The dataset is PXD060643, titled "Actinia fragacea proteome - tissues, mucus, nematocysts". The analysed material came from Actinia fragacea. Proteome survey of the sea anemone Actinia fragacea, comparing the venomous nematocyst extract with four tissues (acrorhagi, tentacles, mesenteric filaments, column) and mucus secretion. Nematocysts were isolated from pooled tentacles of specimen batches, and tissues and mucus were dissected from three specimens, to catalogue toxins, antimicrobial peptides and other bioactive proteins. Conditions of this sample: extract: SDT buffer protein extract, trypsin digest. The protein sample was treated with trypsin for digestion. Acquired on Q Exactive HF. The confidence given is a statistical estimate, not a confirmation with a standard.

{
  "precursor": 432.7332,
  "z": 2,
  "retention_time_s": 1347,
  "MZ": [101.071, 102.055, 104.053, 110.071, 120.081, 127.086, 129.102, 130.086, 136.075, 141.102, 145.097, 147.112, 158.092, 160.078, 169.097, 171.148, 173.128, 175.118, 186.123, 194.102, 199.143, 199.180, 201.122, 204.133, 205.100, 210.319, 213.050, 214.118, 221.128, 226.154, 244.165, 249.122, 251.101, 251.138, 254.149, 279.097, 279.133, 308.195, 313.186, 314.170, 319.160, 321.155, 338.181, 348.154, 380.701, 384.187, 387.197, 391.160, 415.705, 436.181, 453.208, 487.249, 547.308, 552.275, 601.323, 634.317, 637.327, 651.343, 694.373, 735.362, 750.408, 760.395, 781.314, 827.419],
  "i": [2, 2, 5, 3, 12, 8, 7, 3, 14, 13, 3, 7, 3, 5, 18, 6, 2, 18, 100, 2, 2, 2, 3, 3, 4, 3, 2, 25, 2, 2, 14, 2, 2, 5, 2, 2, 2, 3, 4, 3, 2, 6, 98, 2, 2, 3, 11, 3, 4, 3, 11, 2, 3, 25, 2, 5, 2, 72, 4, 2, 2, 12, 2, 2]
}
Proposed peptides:
* NVVVDYR (0.99)
Chemical formula: C38H61N11O12; Explained intensity: 67%; Backbone bonds with an ion: 6 of 6; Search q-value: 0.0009; Protein: Tight junction protein ZO-1-like isoform X1 (LOC116307187, A0A6P8J083); Position in protein: 1366-1372; Precursor neutral mass: 863.452 Da; Stretches of unproven order: none
Fragment assignments: 186.123 a(2); 338.181 y(2); 651.343 y(5); 214.118 b(2); 552.275 y(4); 175.118 y(1); 136.075 imm(Y); 453.208 y(3); 321.155 y(2)-NH3; 171.148 int(VV-CO); 634.317 y(5)-NH3; 313.186 b(3); 158.092 y(1)-NH3; 436.181 y(3)-NH3; 314.170 int(VVD); 199.143 int(VV); 750.408 y(6); 251.101 int(DY-CO); 279.097 int(DY)